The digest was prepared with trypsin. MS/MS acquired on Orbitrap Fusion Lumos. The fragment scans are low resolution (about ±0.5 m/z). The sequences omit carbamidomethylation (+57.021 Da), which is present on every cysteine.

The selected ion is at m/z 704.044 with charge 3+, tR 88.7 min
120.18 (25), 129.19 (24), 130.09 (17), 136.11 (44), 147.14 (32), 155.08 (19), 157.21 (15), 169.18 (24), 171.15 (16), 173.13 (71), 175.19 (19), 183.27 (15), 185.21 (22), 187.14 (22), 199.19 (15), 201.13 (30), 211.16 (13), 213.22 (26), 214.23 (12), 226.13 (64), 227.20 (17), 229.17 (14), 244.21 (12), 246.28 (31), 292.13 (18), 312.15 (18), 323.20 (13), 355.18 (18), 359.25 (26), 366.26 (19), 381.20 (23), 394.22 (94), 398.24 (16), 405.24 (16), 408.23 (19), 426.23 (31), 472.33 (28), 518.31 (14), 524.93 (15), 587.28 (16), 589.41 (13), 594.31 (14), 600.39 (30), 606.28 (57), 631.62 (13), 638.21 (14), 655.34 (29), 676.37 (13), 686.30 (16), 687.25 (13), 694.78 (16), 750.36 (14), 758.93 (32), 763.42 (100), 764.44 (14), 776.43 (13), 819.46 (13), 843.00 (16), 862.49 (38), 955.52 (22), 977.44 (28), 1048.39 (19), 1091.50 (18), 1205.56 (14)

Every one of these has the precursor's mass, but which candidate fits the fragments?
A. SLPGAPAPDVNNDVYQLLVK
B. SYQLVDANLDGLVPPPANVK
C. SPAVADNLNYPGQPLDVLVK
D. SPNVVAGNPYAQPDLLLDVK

A, sequence SLPGAPAPDVNNDVYQLLVK.

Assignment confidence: near certain, 99%
Assignments: 136.11: immonium Y, 147.14: y1, 173.13: a2, 201.13: b2, 229.17: y2-17, 246.28: y2, 355.18: b4, 359.25: y3, 398.24: a5, 408.23: b5-18, 426.23: b5, 472.33: y4, 594.31: b7, 600.39: y5, 758.93: y13^2+, 763.42: y6, 764.44: y6 isotope, 843.00: y15^2+, 862.49: y7, 955.52: y18^2+, 977.44: y8, 1091.50: y9, 1205.56: y10